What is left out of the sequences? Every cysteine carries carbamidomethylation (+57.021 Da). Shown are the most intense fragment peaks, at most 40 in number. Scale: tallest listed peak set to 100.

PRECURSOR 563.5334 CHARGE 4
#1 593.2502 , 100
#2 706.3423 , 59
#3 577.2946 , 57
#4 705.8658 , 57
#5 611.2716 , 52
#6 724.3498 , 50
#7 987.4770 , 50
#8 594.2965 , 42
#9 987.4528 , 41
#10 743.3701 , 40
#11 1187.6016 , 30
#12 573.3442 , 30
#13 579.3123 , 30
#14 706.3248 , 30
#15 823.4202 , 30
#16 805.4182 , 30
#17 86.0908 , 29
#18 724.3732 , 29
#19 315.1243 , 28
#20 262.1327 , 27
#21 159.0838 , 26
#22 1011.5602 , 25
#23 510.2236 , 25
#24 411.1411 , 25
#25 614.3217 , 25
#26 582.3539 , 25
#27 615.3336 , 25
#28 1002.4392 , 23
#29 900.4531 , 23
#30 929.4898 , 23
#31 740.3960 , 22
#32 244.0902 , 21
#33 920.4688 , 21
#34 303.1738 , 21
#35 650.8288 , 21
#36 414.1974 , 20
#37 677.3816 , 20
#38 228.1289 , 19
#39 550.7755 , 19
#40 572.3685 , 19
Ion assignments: y(6) (740.40), y(8) +SC (987.45), y(9)^2+ +I (550.78), y(10)^2+ +S (594.30), y(11)^2+ +L (650.83), y(16)^3+ (614.32), b(3) +[Acetyl]-AHC (411.14), b(5) +VT (611.27), b(6) +L (724.35), b(7) +V (823.42), y(12)-H2O^2+ (705.87), b(5)-H2O (593.25), b(6)-H2O (706.34), b(7)-H2O (805.42)
Proposed sequence: [Acetyl]-AHCVTLVQLSISCDHLIDK
P(correct): 0.99
Modified residues: acetylation on the N-terminus
Chemical formula: C96H159N27O31S2
Error: -4.1 ppm
Bond coverage: 9 of 18
Protein match: Copine-1 (CPNE1, Q99829)
Location: 2-20
Organism: Homo sapiens

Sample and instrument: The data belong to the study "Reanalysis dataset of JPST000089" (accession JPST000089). Species sampled: Homo sapiens. Experimental condition: strain: TIG-120; material: dermal fibroblast cells. Enzyme used for proteolysis: trypsin. Tandem mass spectra were obtained on TripleTOF 5600.